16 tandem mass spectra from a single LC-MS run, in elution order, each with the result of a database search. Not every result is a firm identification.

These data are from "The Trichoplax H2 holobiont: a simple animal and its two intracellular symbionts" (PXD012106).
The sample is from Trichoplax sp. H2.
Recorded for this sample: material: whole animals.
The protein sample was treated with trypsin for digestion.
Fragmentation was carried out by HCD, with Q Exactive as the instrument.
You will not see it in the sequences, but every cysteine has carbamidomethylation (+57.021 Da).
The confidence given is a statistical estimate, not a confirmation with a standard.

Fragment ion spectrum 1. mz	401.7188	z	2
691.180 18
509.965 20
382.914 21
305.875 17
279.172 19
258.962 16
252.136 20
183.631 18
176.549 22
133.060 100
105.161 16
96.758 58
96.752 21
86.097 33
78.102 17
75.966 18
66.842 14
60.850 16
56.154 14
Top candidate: no peptide assigned

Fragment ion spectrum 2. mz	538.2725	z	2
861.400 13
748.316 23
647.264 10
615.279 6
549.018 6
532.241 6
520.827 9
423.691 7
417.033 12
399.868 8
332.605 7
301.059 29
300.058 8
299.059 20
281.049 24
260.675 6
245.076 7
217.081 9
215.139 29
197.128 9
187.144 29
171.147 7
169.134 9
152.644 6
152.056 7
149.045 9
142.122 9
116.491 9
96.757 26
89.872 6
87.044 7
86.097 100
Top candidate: none found

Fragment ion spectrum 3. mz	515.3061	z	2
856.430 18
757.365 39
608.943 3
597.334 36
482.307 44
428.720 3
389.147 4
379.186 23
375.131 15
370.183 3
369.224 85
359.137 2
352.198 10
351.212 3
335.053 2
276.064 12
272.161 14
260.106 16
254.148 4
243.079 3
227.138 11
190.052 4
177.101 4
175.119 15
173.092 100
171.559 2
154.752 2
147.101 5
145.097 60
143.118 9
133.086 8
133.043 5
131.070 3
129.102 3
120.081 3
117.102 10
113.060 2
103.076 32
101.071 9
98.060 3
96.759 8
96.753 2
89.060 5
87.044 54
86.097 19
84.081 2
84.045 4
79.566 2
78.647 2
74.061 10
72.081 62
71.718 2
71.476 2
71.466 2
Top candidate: unassigned
Seems to contain ions of: TAVCDIPPR, 2+, precursor 514.76. Ions: 173.092 is b2; 175.119 is y1; 272.161 is b3; 369.224 is y3; 482.307 is y4; 597.334 is y5; 757.365 is y6; 856.430 is y7

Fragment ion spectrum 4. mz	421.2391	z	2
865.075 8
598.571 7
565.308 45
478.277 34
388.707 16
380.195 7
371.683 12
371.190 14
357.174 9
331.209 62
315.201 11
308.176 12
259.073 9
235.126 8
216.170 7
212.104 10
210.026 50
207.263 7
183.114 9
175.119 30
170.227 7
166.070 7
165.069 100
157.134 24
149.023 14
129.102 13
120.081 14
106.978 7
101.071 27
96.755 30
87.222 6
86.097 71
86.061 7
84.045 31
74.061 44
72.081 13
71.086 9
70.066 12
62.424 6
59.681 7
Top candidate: unknown

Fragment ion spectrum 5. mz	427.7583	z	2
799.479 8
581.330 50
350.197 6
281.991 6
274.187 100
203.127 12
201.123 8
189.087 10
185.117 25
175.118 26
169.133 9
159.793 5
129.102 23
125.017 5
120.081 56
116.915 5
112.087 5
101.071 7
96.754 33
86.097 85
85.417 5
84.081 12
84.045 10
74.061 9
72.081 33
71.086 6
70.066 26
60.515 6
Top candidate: no peptide assigned

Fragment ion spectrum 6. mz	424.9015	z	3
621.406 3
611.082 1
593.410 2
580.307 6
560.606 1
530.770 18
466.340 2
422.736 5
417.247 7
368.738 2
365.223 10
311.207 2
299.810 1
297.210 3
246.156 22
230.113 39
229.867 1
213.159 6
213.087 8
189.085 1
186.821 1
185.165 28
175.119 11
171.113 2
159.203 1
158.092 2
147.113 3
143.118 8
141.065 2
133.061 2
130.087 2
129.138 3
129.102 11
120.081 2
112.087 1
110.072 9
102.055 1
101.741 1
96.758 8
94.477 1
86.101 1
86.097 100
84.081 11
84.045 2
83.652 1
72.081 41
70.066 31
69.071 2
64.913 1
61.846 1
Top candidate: IVSEDRVVEAR, probability 0.80
Annotated peaks: 175.119 is y1; 246.156 is y2; 365.223 is y6(2+); 422.736 is y7(2+); 530.770 is y9(2+); 580.307 is y10(2+); 213.159 is b2; 158.092 is y1-17; 185.165 is a2; 72.081 is V immonium; 84.045 is E-18 immonium; 86.097 is L/I immonium; 102.055 is E immonium; 112.087 is R-17 immonium

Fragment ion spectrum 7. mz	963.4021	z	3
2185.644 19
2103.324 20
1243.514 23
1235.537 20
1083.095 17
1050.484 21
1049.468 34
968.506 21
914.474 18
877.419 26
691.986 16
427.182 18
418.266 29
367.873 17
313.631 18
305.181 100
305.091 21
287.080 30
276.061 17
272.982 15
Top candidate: GSCVSNNKLCDLTDDCGDNTDEIGTK, probability 0.60
Annotated peaks: 305.181 is y3; 418.266 is y4; 877.419 is y8; 1049.468 is y10; 305.091 is b3; 1235.537 is b11; 287.080 is b3-18

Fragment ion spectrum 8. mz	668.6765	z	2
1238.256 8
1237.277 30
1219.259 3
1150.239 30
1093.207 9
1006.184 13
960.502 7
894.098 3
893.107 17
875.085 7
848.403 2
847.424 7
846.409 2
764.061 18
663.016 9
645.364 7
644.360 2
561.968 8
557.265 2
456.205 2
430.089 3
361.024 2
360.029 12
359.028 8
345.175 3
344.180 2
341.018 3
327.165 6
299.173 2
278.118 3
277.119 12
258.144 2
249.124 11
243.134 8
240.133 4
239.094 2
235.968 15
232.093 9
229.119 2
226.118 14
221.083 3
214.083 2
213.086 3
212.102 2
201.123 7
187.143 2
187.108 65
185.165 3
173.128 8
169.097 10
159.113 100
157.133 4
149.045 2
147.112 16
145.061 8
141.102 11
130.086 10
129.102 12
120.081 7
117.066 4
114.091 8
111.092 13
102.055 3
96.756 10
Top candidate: no peptide assigned

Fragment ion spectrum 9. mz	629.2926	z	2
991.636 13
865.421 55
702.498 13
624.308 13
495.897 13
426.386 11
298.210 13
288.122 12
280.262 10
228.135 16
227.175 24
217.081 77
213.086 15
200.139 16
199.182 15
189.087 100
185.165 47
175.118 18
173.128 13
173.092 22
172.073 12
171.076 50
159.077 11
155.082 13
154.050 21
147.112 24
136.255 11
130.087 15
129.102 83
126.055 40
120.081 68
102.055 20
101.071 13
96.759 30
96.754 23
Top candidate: no confident match

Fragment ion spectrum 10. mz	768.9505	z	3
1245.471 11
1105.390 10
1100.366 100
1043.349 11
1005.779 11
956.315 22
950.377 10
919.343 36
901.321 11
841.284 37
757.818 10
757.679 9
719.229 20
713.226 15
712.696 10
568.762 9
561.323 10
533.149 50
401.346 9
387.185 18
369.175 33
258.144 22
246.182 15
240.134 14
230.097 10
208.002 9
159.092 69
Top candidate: unidentified

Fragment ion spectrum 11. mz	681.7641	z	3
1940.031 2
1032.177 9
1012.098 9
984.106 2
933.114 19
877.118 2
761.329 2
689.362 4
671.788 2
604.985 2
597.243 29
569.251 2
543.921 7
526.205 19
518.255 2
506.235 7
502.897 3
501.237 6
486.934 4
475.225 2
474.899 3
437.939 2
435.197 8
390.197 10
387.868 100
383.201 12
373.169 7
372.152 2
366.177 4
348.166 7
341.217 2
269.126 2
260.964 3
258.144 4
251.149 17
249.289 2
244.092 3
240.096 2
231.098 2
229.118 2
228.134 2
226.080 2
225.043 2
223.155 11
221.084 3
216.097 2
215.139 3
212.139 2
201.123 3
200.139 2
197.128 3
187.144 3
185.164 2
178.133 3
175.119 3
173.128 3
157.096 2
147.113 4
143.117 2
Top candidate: unidentified

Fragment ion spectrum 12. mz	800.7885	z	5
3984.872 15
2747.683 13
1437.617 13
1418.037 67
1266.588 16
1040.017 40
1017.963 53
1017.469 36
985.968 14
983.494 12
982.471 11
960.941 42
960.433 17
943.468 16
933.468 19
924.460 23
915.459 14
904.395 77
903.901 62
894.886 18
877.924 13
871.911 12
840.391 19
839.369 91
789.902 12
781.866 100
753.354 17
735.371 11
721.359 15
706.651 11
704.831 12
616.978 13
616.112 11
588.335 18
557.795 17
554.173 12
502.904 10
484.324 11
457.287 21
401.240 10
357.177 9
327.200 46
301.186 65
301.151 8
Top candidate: no confident match

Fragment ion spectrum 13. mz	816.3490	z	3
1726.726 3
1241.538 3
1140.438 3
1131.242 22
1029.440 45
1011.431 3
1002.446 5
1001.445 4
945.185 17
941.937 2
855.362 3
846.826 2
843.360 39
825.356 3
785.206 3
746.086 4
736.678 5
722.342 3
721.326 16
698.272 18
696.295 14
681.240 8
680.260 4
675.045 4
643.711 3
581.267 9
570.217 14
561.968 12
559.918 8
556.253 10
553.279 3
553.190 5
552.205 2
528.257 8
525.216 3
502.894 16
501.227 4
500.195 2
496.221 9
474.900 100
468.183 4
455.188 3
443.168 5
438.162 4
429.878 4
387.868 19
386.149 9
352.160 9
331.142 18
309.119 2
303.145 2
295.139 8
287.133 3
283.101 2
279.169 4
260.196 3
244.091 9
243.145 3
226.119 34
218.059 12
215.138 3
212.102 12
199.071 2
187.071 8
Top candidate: unassigned

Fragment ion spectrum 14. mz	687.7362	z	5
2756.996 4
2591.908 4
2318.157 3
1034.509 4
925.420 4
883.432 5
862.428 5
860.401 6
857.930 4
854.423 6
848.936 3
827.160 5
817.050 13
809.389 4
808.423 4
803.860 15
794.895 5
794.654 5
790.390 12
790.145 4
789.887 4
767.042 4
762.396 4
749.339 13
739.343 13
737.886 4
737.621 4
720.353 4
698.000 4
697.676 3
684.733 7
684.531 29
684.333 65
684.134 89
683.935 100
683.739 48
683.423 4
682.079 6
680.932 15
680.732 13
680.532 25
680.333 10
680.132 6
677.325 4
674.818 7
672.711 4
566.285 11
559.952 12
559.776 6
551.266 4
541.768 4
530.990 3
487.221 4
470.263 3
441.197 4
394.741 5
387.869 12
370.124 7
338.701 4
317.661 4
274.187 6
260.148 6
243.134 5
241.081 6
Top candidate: no reliable match

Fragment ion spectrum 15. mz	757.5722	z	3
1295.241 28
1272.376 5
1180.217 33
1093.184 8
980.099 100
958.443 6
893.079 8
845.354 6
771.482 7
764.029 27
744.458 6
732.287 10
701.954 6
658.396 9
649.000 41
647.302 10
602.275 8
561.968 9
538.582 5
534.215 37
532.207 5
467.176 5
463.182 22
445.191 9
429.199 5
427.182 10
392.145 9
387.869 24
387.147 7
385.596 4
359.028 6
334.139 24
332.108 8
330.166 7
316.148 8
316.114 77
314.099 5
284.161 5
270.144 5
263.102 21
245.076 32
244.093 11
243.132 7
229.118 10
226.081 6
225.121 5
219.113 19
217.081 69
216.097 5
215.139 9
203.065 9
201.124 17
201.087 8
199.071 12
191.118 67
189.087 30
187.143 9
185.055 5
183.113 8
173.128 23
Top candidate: unassigned

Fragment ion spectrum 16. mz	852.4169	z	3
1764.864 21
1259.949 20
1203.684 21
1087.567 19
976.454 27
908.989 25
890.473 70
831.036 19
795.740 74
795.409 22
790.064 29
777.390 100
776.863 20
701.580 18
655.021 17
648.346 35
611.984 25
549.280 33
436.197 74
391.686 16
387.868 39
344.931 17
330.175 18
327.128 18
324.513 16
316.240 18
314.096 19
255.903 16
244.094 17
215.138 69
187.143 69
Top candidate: LLHDAMDGPGTDESLLLEVLCTR, probability 0.90
Share of listed intensity explained: 35%
Cleavages seen: 6 of 22
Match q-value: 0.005
From protein: Annexin (TRIADDRAFT_53595, B3RPM7)
Order not shown by the fragments: L1-E13, S14-L16, C21-R23
Annotated peaks: 436.197 is y3; 549.280 is y4; 648.346 is y5; 777.390 is y6; 890.473 is y7; 1203.684 is y10; 327.128 is int DGPG